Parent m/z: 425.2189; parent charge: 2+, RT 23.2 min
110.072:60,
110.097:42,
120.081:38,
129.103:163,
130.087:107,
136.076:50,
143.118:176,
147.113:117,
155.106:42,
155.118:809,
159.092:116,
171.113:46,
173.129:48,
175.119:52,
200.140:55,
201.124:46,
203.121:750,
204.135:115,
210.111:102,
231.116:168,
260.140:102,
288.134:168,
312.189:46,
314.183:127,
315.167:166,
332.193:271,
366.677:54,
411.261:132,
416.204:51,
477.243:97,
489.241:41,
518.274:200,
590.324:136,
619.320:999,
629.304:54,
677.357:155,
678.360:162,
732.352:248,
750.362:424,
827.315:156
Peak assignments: y1-H2O at 129.10; y1-NH3 at 130.09; y1 at 147.11; imm(W) at 159.09; a2 at 203.12; y2 at 204.14; b2 at 231.12; int TW-CO at 260.14; int TW at 288.13; y3-H2O at 314.18; y3-NH3 at 315.17; y3 at 332.19; y6-H2O(2+) at 366.68; y4 at 518.27; y5 at 619.32; y6-H2O at 732.35; y6 at 750.36
Top candidate: VMTWQGK (99%)
Mods: none
Calculated monoisotopic mass: 848.4215 Da
Error: +2.1 ppm
Intensity explained: 62%
Precursor neutral mass: 848.423 Da

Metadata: The origin of the sample is Homo sapiens. Proteolytic enzyme: trypsin. MS/MS fragmentation: HCD.